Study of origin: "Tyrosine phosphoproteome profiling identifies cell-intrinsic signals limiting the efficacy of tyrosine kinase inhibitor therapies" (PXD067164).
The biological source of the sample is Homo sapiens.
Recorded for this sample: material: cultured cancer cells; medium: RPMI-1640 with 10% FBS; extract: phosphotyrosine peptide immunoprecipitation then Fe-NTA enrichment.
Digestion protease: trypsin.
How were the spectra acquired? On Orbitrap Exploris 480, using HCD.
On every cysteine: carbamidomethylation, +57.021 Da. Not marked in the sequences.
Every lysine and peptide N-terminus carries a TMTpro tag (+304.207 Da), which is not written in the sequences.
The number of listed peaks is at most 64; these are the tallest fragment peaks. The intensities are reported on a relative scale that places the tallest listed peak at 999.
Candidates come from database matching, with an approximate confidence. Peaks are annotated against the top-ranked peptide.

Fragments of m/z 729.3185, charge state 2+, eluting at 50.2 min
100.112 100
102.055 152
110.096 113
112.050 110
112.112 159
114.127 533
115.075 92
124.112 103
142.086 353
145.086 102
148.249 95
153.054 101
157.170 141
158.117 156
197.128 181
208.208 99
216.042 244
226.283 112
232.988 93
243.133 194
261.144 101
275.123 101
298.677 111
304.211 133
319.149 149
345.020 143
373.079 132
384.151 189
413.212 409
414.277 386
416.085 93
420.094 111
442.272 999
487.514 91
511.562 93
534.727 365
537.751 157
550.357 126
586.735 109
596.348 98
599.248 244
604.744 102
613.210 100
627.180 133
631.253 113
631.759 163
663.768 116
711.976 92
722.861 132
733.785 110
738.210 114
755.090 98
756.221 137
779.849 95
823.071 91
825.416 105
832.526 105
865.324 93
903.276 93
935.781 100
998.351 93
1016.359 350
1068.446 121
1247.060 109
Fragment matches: 261.14 y2 +EL, 1016.36 y9, 442.27 b1 +H, 596.35 b3 +PG, 825.42 b6 +GGD, 413.21 b6²⁺, 1068.45 b7 +Y(ph), 534.73 b7²⁺, 599.25 b8²⁺ +E, 663.77 b9²⁺ +E, 243.13 y2-H2O, 998.35 y9-H2O, 414.28 a1, 384.15 int(PGGGD), 416.09 int(GDY(ph)), 627.18 int(PGGGDY(ph)), 102.06 immonium E, 216.04 immonium Y(ph)
Interpretation: HPGGGDY(ph)EEL [99%]
Modified residues: phosphorylation on Y7
Molecular formula: C54[13C]7H90N13[15N]2O24P
Intensity explained: 42%
Cleavages seen: 6 of 9
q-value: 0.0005
Protein match: Rab-like protein 6 (RABL6, Q3YEC7)
Measured neutral mass: 1456.622 Da